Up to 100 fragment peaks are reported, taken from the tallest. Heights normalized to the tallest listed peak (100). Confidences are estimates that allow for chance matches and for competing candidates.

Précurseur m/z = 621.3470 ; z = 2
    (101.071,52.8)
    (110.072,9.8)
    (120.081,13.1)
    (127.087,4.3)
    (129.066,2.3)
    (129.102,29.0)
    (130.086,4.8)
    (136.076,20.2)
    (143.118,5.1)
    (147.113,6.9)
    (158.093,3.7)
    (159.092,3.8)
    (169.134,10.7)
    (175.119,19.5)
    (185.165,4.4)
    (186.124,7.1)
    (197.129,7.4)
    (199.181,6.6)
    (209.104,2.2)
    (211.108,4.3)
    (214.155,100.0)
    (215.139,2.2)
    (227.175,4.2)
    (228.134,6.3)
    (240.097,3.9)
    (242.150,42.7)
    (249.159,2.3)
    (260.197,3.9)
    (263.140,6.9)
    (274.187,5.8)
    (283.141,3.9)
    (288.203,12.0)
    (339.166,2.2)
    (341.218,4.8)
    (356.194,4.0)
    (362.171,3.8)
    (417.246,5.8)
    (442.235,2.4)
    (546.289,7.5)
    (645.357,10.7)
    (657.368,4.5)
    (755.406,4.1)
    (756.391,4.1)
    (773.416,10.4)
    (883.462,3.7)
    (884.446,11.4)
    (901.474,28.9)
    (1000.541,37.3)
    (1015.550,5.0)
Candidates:
#1 (cam)-ALVQQVEELR | 80%
#2 anything else | 20%
Observed mass: 1240.679 Da
Fragment assignments:
| m/z | ion |
|---|---|
| 214.155 | a2 |
| 101.071 | a1 |
| 242.150 | b2 |
| 1000.541 | y8 |
| 901.474 | y7 |
| 175.119 | y1 |
| 288.203 | y2 |
| 884.446 | y7-NH3 |
| 645.357 | y5 |
| 773.416 | y6 |
| 546.289 | y4 |
| 228.134 | int. VQ |
| 417.246 | y3 |
| 341.218 | b3 |
| 755.406 | y6-H2O |
| 756.391 | y6-NH3 |
| 356.194 | int. VQQ |
| 883.462 | y7-H2O |
| 158.093 | y1-NH3 |
| 442.235 | y7-H2O^2 |
| 129.066 | b1 |

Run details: The sample was obtained from Equus caballus. Experimental condition: material: synovial fluid; extract: ProteoMiner depleted. Cleaved with trypsin. The measurements were made on Q Exactive.